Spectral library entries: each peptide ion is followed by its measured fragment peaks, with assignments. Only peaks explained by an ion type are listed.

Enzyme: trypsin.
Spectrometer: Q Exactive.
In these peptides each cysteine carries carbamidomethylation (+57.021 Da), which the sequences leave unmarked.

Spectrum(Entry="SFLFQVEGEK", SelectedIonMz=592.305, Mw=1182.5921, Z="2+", mz_values=[207.113, 120.081, 235.108, 836.412, 333.177, 561.285, 462.220, 276.134, 233.165, 949.501, 672.320, 147.113, 689.346, 129.103, 389.217, 101.070, 444.210, 130.087, 201.124, 348.192, 671.334, 229.118, 187.072, 261.160, 375.203, 200.140, 228.134, 258.146, 211.107], intensity_values=[100, 51, 37, 30, 19, 14, 14, 13, 12, 10, 9, 9, 9, 8, 8, 7, 7, 6, 5, 4, 4, 3, 3, 3, 3, 3, 2, 2, 2], ion=["a2", "F immonium", "b2", "y7", "y3", "y5", "y4", "int(FQ)", "int(FL-28)", "y8", "y6-17", "y1", "y6", "y1-18", "int(LFQ)", "Q immonium", "y4-18", "y1-17", "int(VE-28)", "b3", "y6-18", "int(VE)", "int(EG)", "int(FL)", "int(FQV)", "int(QV-28)", "int(QV)", "y2-18", "int(VE-18)"])
Chance of being right: 0.99

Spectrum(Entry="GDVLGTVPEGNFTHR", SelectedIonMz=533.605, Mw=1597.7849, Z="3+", mz_values=[957.457, 731.361, 860.406, 272.125, 940.435, 175.120, 199.108, 254.151, 227.103, 272.161, 173.056, 560.296, 413.228, 842.389, 244.130, 312.179, 110.072, 120.081, 159.077, 171.113, 674.339, 714.332, 843.382, 141.066, 145.061, 939.451, 295.152, 284.125], intensity_values=[100, 27, 20, 12, 10, 9, 9, 9, 6, 5, 5, 4, 4, 3, 3, 3, 3, 3, 3, 3, 2, 2, 2, 2, 2, 2, 2, 1], ion=["y8", "y6", "y7", "b3", "y8-17", "y1", "int(PE-28)", "int(LGT-18)", "int(PE)", "int(LGT)", "b2", "y4", "y3", "y7-18", "a3", "y2", "H immonium", "F immonium", "int(GT)", "int(LG)", "y5", "y6-17", "y7-17", "int(GT-18)", "a2", "y8-18", "y2-17", "int(PEG)"])
Chance of being right: 0.99